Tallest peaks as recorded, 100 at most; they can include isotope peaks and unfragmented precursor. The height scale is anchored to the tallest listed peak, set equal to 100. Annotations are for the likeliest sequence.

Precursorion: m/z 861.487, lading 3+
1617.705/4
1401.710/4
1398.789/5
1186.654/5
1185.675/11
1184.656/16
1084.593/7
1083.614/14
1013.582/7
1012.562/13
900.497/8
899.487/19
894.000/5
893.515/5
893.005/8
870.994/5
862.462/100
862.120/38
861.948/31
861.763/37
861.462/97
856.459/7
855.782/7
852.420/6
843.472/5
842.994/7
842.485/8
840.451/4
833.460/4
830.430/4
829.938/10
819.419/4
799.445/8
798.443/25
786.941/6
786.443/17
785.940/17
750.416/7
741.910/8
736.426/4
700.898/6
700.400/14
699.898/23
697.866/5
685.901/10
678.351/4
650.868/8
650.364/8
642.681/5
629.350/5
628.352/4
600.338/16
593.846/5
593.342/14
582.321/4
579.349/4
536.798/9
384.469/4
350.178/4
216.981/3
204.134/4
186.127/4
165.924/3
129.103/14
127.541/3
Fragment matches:
* 129.103 = y1-18
* 204.134 = y2
* 536.798 = b9(2+)
* 582.321 = y6-18
* 593.342 = b10(2+)
* 593.846 = b10(2+) 13C
* 600.338 = y6
* 650.364 = b11(2+)
* 650.868 = b11(2+) 13C
* 699.898 = b12(2+)
* 700.400 = b12(2+) 13C
* 700.898 = b12(2+) 13C2
* 741.910 = b13-17(2+)
* 750.416 = b13(2+)
* 785.940 = b14(2+)
* 786.443 = b14(2+) 13C
* 786.941 = b14(2+) 13C2
* 798.443 = y8
* 799.445 = y8 13C
* 842.485 = b15(2+)
* 842.994 = b15(2+) 13C
* 893.005 = b16(2+)
* 899.487 = y9
* 900.497 = y9 13C
* 1012.562 = y10
* 1083.614 = y11
* 1184.656 = y12
* 1185.675 = b10
* 1398.789 = b12
Sequence: LKDRPNGKYINVTAITPTPLGEGK [90%]
PTMs: none; Share of listed intensity explained: 41%; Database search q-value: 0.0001

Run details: Sample origin: Desulfofundulus sp. TPOSR. The sample: strain: TPOSR (DSM 110707); genome: GCF_011393055.1; material: cells; treatment: lactate (20 mM) as electron donor; time: mid-exponential phase. The sample was digested using trypsin. Which instrument and fragmentation? Orbitrap Exploris 480 and HCD.